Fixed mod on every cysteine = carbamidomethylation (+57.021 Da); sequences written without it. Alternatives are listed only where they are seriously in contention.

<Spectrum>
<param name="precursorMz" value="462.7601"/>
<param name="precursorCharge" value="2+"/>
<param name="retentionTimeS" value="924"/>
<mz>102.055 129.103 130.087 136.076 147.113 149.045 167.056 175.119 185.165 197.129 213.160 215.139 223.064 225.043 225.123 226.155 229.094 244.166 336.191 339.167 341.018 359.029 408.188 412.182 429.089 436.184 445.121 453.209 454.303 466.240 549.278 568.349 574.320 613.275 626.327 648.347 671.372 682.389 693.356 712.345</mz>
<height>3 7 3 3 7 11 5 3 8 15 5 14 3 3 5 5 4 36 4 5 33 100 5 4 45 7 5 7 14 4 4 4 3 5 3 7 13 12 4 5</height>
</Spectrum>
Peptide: ELNNPLPK (almost certain, 99%)
Mods: none; Calculated mass: 923.5076 Da; Explained intensity: 28%; Cleavages seen: 5 of 7; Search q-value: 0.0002; From protein: Cbb3-type cytochrome c oxidase subunit (VC_1439, Q9KS22); Organism: Vibrio cholerae; Observed mass: 923.506 Da; Residues the ladder does not order: E1-L2, P5-L6
Peak assignments:
| m/z | ion |
|---|---|
| 102.055 | a1 |
| 129.103 | y1-H2O |
| 130.087 | y1-NH3 |
| 147.113 | y1 |
| 215.139 | a2 |
| 225.123 | b2-H2O |
| 226.155 | y2-H2O |
| 244.166 | y2 |
| 339.167 | b3-H2O |
| 453.209 | b4-H2O |
| 454.303 | y4 |
| 568.349 | y5 |
| 682.389 | y6 |

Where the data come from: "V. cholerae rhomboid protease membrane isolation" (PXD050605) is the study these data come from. Species of origin: Vibrio cholerae O1 biovar El Tor str. N16961. Sample details: strain: N16961; material: membrane fraction; fraction: gel band 10. Enzyme used for proteolysis: trypsin. Tandem mass spectra were obtained on Orbitrap Fusion Lumos.